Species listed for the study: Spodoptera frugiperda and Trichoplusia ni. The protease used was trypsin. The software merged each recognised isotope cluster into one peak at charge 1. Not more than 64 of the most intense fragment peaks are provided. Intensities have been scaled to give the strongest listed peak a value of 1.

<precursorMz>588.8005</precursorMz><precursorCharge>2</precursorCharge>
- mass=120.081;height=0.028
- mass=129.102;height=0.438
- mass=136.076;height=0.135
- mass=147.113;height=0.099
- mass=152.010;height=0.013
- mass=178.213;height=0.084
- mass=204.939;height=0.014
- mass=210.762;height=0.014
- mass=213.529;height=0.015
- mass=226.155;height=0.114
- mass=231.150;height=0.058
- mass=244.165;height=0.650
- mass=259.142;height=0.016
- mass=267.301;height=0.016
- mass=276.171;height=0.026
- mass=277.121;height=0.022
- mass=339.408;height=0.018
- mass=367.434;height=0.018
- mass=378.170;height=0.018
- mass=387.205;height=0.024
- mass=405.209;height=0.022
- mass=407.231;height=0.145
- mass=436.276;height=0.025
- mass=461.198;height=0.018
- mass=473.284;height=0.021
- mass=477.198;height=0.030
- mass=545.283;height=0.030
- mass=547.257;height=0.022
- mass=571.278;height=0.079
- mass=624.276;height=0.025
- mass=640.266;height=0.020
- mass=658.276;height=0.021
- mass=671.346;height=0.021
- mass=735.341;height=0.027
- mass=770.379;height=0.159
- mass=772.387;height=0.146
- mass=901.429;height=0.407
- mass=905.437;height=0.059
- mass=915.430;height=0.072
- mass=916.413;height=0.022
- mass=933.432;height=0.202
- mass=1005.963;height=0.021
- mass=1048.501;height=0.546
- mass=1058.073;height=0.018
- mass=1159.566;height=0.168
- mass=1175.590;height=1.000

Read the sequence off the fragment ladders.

For the precursor at m/z 588.8005 in charge state 2+, the neutral mass is 1175.586 Da.

y ions, from the C-terminus, starting at water plus a proton (19.018):
y1 147.113: +128.095 = K
y2 244.165: +97.052 = P
y3 407.231: +163.066 = Y
y5 671.346: +264.115 = a mass that would fit T + Y
y6 772.387: +101.041 = T
y7 901.429: +129.042 = E
y8 1048.501: +147.072 = F
Beyond the last y ion, up to the whole peptide (MH+): 128.09 = K

The b series goes from the N-terminus, and its starting value is a proton (1.007):
b2 276.171: +275.164 = a mass that would fit F + K
b3 405.209: +129.038 = E
b? 770.379: +365.170 = an unread stretch
b? 933.432: +163.053 = Y
The gap from the last b ion to the whole peptide (MH+, less water) is 225.15, which corresponds to a mass that would fit K + P

The steps fix KFET[gap 264.115]YPK, where a mass stands for residues that they leave open.

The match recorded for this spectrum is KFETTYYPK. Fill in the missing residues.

TY accounts for the 264.115 gap (calc. 264.111).
Peptide mass: 1175.586 Da (calculated).

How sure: 0.99
Identified fragments:
  120.081 F immonium
  129.102 y1-H2O
  136.076 Y immonium
  147.113 y1
  226.155 y2-H2O
  244.165 y2
  259.142 b2-NH3
  276.171 b2
  387.205 b3-H2O
  405.209 b3
  407.231 y3
  671.346 y5
  770.379 b6
  772.387 y6
  901.429 y7
  905.437 a7
  915.430 b7-H2O
  916.413 b7-NH3
  933.432 b7
  1048.501 y8